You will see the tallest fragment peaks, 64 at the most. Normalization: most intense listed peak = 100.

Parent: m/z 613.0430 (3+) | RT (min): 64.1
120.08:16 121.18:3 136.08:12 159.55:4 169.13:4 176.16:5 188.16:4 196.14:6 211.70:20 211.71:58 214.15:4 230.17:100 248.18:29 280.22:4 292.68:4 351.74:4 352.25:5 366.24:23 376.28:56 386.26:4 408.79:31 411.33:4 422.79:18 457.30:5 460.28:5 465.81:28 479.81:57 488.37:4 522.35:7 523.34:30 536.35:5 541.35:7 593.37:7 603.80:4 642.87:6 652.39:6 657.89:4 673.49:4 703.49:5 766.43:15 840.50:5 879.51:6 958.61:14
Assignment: (tmt)-K(tmt)GSLNINEFK(tmt), probability 99%
Modified residues: a TMT 6/10/11-plex tag on the N-terminus, a TMT 6/10/11-plex tag on K1 and a TMT 6/10/11-plex tag on K10
Mass error: -0.3 ppm
Backbone bonds with an ion: 7 of 9
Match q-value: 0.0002
Protein match: Protein S100-A13 (S100a13, P97352)
Organism: Mus musculus
Observed mass: 1836.107 Da
Assignments:
- immonium F, 120.08
- cleaved tag, 230.17
- b3++, 366.24
- y1+, 376.28
- b4++, 422.79
- b5++, 479.81
- y2+, 523.34
- b6++, 536.35
- b7++, 593.37
- y3+, 652.39
- b8++, 657.89
- a3+, 703.49
- y4+, 766.43
- y5+, 879.51
- b5+, 958.61

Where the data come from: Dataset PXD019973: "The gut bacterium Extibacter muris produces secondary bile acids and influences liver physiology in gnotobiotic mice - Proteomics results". Biological source: Mus musculus. Sample details: material: liver. Proteolytic enzyme: trypsin. Measurements were performed with Q Exactive HF as the instrument.